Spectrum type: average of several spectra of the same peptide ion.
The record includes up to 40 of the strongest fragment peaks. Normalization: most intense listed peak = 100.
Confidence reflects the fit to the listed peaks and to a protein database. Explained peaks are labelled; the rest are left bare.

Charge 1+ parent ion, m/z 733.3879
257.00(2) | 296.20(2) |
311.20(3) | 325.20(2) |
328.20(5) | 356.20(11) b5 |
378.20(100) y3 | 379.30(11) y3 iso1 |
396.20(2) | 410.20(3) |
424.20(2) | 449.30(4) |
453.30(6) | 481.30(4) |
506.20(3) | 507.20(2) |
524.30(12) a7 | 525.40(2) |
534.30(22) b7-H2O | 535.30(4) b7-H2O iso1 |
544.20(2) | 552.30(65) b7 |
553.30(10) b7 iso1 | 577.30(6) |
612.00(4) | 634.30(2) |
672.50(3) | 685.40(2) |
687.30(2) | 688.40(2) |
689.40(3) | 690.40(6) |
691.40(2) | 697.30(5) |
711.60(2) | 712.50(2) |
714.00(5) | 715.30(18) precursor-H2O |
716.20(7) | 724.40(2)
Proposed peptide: VGAGAPVY
Estimated confidence: 0.99
Molecular formula: C34H52N8O10; Monoisotopic mass: 732.3806 Da; Explained intensity: 72%; Bonds covered: 2 of 7

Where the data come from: Sample source (organism): Rattus norvegicus. Fragmentation: CID. Fragments were measured at unit resolution, so match them within 0.5 m/z.